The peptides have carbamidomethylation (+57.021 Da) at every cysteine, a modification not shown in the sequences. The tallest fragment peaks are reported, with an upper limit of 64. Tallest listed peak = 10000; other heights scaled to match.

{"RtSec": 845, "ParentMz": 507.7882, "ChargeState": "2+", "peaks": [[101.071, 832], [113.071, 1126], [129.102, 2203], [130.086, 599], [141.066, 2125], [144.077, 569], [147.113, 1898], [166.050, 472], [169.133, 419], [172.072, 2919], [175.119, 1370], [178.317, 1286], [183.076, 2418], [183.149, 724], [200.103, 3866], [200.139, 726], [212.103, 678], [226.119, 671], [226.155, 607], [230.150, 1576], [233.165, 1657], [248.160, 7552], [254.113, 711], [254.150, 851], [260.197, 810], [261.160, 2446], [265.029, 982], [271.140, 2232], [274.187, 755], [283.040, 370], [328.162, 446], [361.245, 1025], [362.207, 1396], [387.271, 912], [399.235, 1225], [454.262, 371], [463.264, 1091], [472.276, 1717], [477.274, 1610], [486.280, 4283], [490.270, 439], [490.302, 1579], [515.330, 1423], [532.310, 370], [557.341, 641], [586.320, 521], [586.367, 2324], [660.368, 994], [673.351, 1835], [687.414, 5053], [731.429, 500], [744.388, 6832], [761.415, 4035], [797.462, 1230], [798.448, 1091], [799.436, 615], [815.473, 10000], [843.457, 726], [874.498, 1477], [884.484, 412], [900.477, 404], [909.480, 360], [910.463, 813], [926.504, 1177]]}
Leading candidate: AQQTAQLVR (0.95)
Share of listed intensity explained: 34%; Backbone bonds with an ion: 7 of 8; Residues the ladder does not order: A1-Q2
Peak assignments: 101.071 -> Imm-Q, 175.119 -> y1, 183.076 -> b2-NH3, 200.103 -> b2, 274.187 -> y2, 328.162 -> b3, 387.271 -> y3, 399.235 -> y7-H2O 2+, 463.264 -> y8-H2O 2+, 515.330 -> y4, 586.367 -> y5, 687.414 -> y6, 797.462 -> y7-H2O, 798.448 -> y7-NH3, 815.473 -> y7, 926.504 -> y8-NH3
Probable co-eluting peptide: NGVASNPDLK, charge 2, m/z 507.76; its peaks: 147.113 -> y1, 172.072 -> b2, 260.197 -> y2, 271.140 -> b3, 472.276 -> y4, 586.320 -> y5, 673.351 -> y6, 744.388 -> y7, 843.457 -> y8, 900.477 -> y9

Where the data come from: Conditions of this sample: organism: Homo sapiens; method: Orbitrap Fusion Lumos, trypsin digest, EThcD. The enzyme used for digestion was trypsin. The fragments were produced by HCD.